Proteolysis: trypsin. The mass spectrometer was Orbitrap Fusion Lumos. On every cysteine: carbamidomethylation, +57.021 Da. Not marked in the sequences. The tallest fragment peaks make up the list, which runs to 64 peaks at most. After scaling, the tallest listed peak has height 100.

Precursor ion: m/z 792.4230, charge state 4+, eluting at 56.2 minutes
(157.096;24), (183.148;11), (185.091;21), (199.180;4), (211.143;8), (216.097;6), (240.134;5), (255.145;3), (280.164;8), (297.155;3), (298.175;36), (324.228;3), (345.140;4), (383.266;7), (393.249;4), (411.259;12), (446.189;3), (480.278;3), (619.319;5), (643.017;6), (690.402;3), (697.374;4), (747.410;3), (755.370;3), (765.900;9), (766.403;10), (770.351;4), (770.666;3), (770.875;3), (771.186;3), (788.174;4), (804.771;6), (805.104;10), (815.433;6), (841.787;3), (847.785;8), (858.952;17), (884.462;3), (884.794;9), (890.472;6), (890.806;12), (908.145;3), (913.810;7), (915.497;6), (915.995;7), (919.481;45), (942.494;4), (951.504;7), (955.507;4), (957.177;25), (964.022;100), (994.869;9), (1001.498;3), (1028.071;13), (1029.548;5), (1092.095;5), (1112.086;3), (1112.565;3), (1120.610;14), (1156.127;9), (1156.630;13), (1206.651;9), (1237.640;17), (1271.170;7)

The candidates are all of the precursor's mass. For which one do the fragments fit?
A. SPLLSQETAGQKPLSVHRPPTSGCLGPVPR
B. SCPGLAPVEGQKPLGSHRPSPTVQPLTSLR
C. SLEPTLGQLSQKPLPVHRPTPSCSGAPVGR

A - SPLLSQETAGQKPLSVHRPPTSGCLGPVPR. Matches among the b and y ions: 28 for A, 0 for B and 1 for C.

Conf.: 99%
Interpreted peaks: 157.096 (a2); 183.148 (int(PL-CO)); 185.091 (b2); 211.143 (int(PL)); 216.097 (int(SQ)); 255.145 (y2-NH3); 280.164 (b3-H2O); 298.175 (b3); 324.228 (int(PLL)); 345.140 (int(SQE)); 383.266 (a4); 393.249 (b4-H2O); 411.259 (b4); 446.189 (int(SQET)); 480.278 (b5-H2O); 619.319 (y12^2); 643.017 (y18^3); 690.402 (int(PLSVHR)); 697.374 (y13^2); 747.410 (y21^3); 765.900 (y14^2); 766.403 (y14^2+i); 770.666 (y29^4); 788.174 (precursor-NH3^4); 804.771 (y23^3); 805.104 (y23^3+i); 815.433 (y15^2); 847.785 (y24^3); 858.952 (y16^2); 890.472 (y25^3); 890.806 (y25^3+i); 915.497 (y17^2); 915.995 (y17^2+i); 919.481 (y26^3); 942.494 (y9); 955.507 (y18-NH3^2); 957.177 (y27^3); 964.022 (y18^2); 994.869 (y28^3); 1028.071 (y19^2); 1092.095 (y20^2); 1112.086 (y21-NH3^2); 1112.565 (b11); 1120.610 (y21^2); 1156.127 (y22^2); 1156.630 (b22^2); 1206.651 (y23^2); 1237.640 (y12); 1271.170 (y24^2)